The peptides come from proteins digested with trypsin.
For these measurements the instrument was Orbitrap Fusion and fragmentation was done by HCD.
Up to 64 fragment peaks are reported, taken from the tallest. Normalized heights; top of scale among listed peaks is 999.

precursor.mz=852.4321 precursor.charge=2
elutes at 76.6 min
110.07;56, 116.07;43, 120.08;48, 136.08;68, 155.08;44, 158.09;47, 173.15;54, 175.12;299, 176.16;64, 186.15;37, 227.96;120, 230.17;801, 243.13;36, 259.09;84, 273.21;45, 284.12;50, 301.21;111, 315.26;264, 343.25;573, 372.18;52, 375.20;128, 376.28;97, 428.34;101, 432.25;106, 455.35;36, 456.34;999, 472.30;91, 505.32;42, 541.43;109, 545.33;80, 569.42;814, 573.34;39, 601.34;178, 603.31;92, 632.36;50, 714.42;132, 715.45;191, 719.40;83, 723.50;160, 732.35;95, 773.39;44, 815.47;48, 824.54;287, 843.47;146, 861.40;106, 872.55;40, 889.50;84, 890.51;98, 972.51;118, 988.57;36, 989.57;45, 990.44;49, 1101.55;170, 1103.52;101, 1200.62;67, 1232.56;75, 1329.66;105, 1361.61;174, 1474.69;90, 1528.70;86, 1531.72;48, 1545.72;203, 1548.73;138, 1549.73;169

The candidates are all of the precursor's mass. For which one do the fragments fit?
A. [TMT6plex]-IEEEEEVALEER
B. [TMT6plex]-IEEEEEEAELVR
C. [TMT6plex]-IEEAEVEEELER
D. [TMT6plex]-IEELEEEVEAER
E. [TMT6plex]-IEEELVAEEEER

Option D.

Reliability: near certain, 99%
Assignments: 158.09 (y1-17), 175.12 (y1), 230.17 (intact tag), 315.26 (a1), 343.25 (b1), 372.18 (int EEL), 375.20 (y3), 472.30 (b2), 573.34 (a3), 601.34 (b3), 603.31 (y5), 714.42 (b4), 732.35 (y6), 815.47 (a5), 843.47 (b5), 861.40 (y7), 972.51 (b6), 990.44 (y8), 1101.55 (b7), 1103.52 (y9), 1200.62 (b8), 1232.56 (y10), 1329.66 (b9), 1361.61 (y11)